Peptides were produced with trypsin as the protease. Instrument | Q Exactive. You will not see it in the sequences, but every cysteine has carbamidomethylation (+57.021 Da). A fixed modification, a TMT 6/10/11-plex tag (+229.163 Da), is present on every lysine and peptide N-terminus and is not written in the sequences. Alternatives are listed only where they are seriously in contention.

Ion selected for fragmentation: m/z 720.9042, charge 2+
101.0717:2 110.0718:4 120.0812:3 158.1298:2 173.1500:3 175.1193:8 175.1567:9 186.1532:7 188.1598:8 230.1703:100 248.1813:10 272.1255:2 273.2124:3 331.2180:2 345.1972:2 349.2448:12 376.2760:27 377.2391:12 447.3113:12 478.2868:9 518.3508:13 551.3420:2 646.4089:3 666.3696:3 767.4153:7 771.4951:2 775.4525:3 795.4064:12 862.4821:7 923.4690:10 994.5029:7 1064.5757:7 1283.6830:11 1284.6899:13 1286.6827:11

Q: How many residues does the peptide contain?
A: Residue count: 9.

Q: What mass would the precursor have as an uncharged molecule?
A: With 1.00728 as the proton mass, (m/z − 1.00728) × 2 = 1439.794 Da.

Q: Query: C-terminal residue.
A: Residue: lysine (K).

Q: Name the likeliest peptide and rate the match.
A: FTTSEQAAK, probability 99%

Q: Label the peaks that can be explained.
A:
y1: 376.2760
y2: 447.3113
y3: 518.3508
y4: 646.4089
y5: 775.4525
y6: 862.4821
y8: 1064.5757
b1: 377.2391
b2: 478.2868
b4: 666.3696
b5: 795.4064
b6: 923.4690
b7: 994.5029
a1: 349.2448
a3: 551.3420
a5: 767.4153
imm. Q: 101.0717
imm. F: 120.0812
whole tag: 230.1703

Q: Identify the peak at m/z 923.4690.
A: Assignment for m/z 923.4690: b6, i.e. the first 6 residues (FTTSEQ), charge 1+.

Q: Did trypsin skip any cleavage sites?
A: No site was missed.

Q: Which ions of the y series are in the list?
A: y1, y2, y3, y4, y5, y6 and y8.

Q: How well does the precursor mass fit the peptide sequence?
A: Error in ppm: -6.1 (calculated m/z 720.9086).